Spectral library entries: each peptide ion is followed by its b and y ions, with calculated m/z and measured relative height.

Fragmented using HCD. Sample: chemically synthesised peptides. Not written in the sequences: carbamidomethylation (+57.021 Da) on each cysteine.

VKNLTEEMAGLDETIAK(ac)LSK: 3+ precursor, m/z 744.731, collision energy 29
147.11/23 <y1>
228.17/4 <b2>
234.14/32 <y2>
347.23/30 <y3>
455.30/6 <b4>
517.33/43 <y4>
556.35/5 <b5>
588.37/100 <y5>
651.32/13 <b12²⁺>
685.39/8 <b6>
701.46/50 <y6>
766.37/5 <b14²⁺>
802.50/72 <y7>
814.43/20 <b7>
931.55/38 <y8>
945.47/20 <b8>
1016.51/22 <b9>
1046.57/91 <y9>
1073.53/40 <b10>
1186.61/23 <b11>
1216.68/27 <y11>
1287.72/7 <y12>
1301.64/6 <b12>

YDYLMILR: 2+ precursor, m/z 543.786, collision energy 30
175.12/14 <y1>
279.10/56 <b2>
288.20/9 <y2>
401.29/21 <y3>
442.16/19 <b3>
532.33/87 <y4>
645.41/57 <y5>
808.47/100 <y6>
923.50/56 <y7>

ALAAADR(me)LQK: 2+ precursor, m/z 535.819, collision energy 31
147.11/12 <y1>
185.13/78 <b2>
256.17/41 <b3>
275.17/3 <y2>
327.20/9 <b4>
372.72/5 <y6²⁺>
388.26/2 <y3>
398.24/2 <b5>
408.24/24 <y7²⁺>
443.76/77 <y8²⁺>
500.30/24 <y9²⁺>
513.27/1 <b6>
558.37/14 <y4>
673.40/17 <y5>
683.38/4 <b7>
744.44/46 <y6>
796.47/6 <b8>
815.47/55 <y7>
886.51/100 <y8>
924.53/11 <b9>
999.59/2 <y9>

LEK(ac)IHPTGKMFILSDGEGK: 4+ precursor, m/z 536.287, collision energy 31
147.11/12 <y1>
204.13/33 <y2>
243.13/20 <b2>
332.19/2 <b5²⁺>
333.18/2 <y3>
353.17/6 <y7²⁺>
390.20/28 <y4>
413.24/25 <b3>
442.24/2 <b11³⁺>
459.76/1 <b8²⁺>
479.94/6 <b12³⁺>
493.92/7 <y14³⁺>
505.23/22 <y5>
526.32/2 <b4>
539.61/2 <y15³⁺>
589.32/7 <b10²⁺>
592.26/100 <y6>
634.00/22 <y17³⁺>
662.86/14 <b11²⁺>
663.38/22 <b5>
677.02/35 <y18³⁺>
691.85/3 <y13²⁺>
705.34/90 <y7>
719.40/8 <b12²⁺>
740.38/28 <y14²⁺>
808.91/9 <y15²⁺>
818.43/30 <y8>
865.45/2 <y16²⁺>
918.50/2 <b8>
965.49/18 <y9>
1046.60/2 <b9>
1096.53/7 <y10>

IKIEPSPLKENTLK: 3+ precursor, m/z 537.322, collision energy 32
147.11/38 <y1>
242.19/24 <b2>
260.20/9 <y2>
334.70/1 <b6²⁺>
355.27/8 <b3>
361.24/2 <y3>
366.72/3 <y6²⁺>
383.23/2 <b7²⁺>
471.78/41 <y8²⁺>
475.29/6 <y4>
484.31/4 <b4>
515.30/8 <y9²⁺>
563.83/100 <y10²⁺>
604.33/13 <y5>
628.35/30 <y11²⁺>
668.40/6 <b6>
675.89/7 <b12²⁺>
684.89/50 <y12²⁺>
732.43/20 <y6>
748.94/24 <y13²⁺>
765.45/3 <b7>
845.51/5 <y7>
942.56/22 <y8>
1029.59/6 <y9>
1126.65/28 <y10>
1255.69/2 <y11>

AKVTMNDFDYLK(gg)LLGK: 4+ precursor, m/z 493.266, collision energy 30
147.11/29 <y1>
200.14/28 <b2>
204.13/100 <y2>
299.21/17 <b3>
317.22/56 <y3>
323.17/4 <b6²⁺>
336.72/7 <y5²⁺>
380.69/7 <b7²⁺>
393.27/15 <y6²⁺>
400.26/31 <b4>
430.30/65 <y4>
474.80/16 <y7²⁺>
531.30/22 <b5>
532.31/16 <y8²⁺>
605.85/11 <y9²⁺>
663.36/7 <y10²⁺>
672.44/54 <y5>
760.37/27 <b7>
770.88/5 <b12²⁺>
785.52/40 <y6>
948.59/17 <y7>
1022.46/10 <b9>
1063.61/14 <y8>
1185.52/4 <b10>

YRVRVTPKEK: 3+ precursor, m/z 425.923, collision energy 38
147.11/52 <y1>
276.16/14 <y2>
288.17/47 <b4²⁺>
388.23/39 <b6²⁺>
478.80/21 <y8²⁺>
500.81/100 <b8²⁺>
501.30/58 <y4>
565.33/16 <b9²⁺>
575.34/16 <b4>
872.51/18 <b7>

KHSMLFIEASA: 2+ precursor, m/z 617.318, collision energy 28
177.09/100 <y2>
248.12/25 <y3>
266.16/14 <b2>
353.19/5 <b3>
372.70/11 <b6²⁺>
377.17/12 <y4>
429.24/23 <b7²⁺>
484.23/8 <b4>
490.25/6 <y5>
493.76/67 <b8²⁺>
529.28/68 <b9²⁺>
572.79/33 <b10²⁺>
597.32/23 <b5>
637.32/4 <y6>
744.39/44 <b6>
750.40/2 <y7>
857.47/45 <b7>
986.51/51 <b8>
1057.55/47 <b9>
1144.58/2 <b10>

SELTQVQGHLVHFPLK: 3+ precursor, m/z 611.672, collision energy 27
147.11/4 <y1>
217.08/70 <b2>
260.20/1 <y2>
330.17/11 <b3>
357.25/16 <y3>
431.21/5 <b4>
495.80/2 <y8²⁺>
504.32/7 <y4>
524.31/7 <y9²⁺>
588.34/10 <y10²⁺>
637.87/25 <y11²⁺>
641.38/5 <y5>
658.34/1 <b6>
665.35/1 <b12²⁺>
701.90/26 <y12²⁺>
740.45/4 <y6>
752.43/96 <y13²⁺>
808.97/100 <y14²⁺>
843.95/2 <b15²⁺>
853.53/3 <y7>
873.49/3 <y15²⁺>
990.59/2 <y8>
1047.61/6 <y9>
1175.67/2 <y10>
1274.74/2 <y11>

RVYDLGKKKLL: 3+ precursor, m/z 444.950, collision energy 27
132.10/13 <y1>
245.19/4 <y2>
256.18/2 <b2>
315.24/3 <y5²⁺>
343.75/13 <y6²⁺>
373.28/3 <y3>
400.29/100 <y7²⁺>
419.24/2 <b3>
480.78/4 <b8²⁺>
501.38/8 <y4>
534.27/88 <b4>
544.83/14 <b9²⁺>
601.37/27 <b10²⁺>
629.47/3 <y5>
647.35/5 <b5>
686.49/9 <y6>
704.37/5 <b6>
832.47/3 <b7>
960.56/1 <b8>

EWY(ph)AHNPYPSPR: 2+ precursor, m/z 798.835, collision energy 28
175.12/7 <y1>
272.17/15 <y2>
456.26/40 <y4>
484.24/4 <y8²⁺>
619.32/6 <y5>
641.27/23 <y10²⁺>
716.37/100 <y6>
734.31/6 <y11²⁺>
830.42/47 <y7>
881.30/18 <b6>
967.47/24 <y8>
1038.51/4 <y9>
1281.54/7 <y10>

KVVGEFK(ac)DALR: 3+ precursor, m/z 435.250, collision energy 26
175.12/9 <y1>
228.17/3 <b2>
288.20/7 <y2>
322.69/12 <y5²⁺>
327.24/8 <b3>
359.24/25 <y3>
384.26/2 <b4>
396.22/15 <y6²⁺>
474.27/100 <y4>
513.30/19 <b5>
644.37/24 <y5>
660.37/13 <b6>
791.44/5 <y6>
945.50/2 <b8>
977.51/2 <y8>

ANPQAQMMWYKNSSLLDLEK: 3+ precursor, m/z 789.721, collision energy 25
147.11/7 <y1>
186.09/31 <b2>
283.14/7 <b3>
389.24/3 <y3>
655.35/3 <y11²⁺>
741.33/3 <b7>
748.39/10 <y12²⁺>
813.91/7 <y13²⁺>
817.47/7 <y7>
879.43/14 <y14²⁺>
904.50/3 <y8>
943.46/14 <y15²⁺>
978.98/41 <y16²⁺>
1018.54/14 <y9>
1043.01/10 <y17²⁺>
1091.54/100 <y18²⁺>